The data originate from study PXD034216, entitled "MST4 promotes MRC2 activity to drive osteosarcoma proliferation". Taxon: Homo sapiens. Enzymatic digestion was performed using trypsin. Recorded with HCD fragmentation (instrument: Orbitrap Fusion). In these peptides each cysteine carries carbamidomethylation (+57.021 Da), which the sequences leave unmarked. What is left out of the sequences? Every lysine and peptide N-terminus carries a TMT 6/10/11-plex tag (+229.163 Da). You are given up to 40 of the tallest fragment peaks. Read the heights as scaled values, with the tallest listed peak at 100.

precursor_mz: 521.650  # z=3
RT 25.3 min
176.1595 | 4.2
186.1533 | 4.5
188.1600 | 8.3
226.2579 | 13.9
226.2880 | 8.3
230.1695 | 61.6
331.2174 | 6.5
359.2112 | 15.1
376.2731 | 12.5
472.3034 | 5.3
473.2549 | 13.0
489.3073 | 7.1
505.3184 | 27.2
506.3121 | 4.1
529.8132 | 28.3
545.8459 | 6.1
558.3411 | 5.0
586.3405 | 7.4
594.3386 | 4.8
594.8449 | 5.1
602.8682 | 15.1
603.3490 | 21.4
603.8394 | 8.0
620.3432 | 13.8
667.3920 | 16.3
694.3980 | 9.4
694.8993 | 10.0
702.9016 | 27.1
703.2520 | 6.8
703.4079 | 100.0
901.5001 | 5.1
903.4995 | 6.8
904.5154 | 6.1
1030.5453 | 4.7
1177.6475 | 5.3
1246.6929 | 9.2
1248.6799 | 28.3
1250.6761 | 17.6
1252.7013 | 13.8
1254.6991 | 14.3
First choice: ENIKDEK
Conf.: firm, 99%
Mods: only the fixed ones | Matched intensity: 40% | Cleavages seen: 6 of 6 | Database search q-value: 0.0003 | Protein match: Translocation protein SEC62 (SEC62, Q99442) | Measured neutral mass: 1561.928 Da | Residues the ladder does not order: none
Annotation:
  230.1695 tag ion
  331.2174 a1
  359.2112 b1
  376.2731 y1
  472.3034 b4^2
  473.2549 b2
  489.3073 y4^2
  505.3184 y2
  529.8132 b5^2
  545.8459 y5^2
  558.3411 a3
  586.3405 b3
  594.3386 b6^2
  594.8449 b6^2+i
  602.8682 y6^2
  620.3432 y3